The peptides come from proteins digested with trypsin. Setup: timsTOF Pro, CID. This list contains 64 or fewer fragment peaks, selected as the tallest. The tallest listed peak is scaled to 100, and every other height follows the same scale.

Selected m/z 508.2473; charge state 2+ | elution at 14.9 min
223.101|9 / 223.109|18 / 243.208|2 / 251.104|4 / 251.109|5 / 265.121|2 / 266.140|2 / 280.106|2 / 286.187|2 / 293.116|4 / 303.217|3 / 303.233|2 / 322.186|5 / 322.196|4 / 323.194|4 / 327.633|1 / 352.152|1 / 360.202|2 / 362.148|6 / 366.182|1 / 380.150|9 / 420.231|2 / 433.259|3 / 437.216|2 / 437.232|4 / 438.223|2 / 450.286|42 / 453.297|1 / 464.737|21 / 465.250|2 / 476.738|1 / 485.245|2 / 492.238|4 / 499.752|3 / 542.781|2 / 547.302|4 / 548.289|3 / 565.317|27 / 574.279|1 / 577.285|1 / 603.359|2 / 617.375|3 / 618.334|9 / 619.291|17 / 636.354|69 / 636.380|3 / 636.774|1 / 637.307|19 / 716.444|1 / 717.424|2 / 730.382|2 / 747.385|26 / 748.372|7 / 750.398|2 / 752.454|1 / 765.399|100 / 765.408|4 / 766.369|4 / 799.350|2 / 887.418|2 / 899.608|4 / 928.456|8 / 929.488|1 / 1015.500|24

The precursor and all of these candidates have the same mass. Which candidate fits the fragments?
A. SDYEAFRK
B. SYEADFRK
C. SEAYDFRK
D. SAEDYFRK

SYEADFRK, candidate B. Count the b and y ions that match: 4 for A, 9 for B, 5 for C and 4 for D.

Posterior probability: 0.99
Annotation: y2 +RK 303.22, y3 +F 450.29, y4 +D 565.32, y5 +A 636.35, y6 +E 765.40, y7 +Y 928.46, y7 2+ 464.74, b2 +SY 251.10, b3 +E 380.15, y2-NH3 286.19, y3-NH3 433.26, y4-H2O 547.30, y4-NH3 548.29, y5-H2O 618.33, y6-H2O 747.39, y6-NH3 748.37, a2 223.11, a3 352.15, precursor 1015.50, YE-CO internal 265.12, YE internal 293.12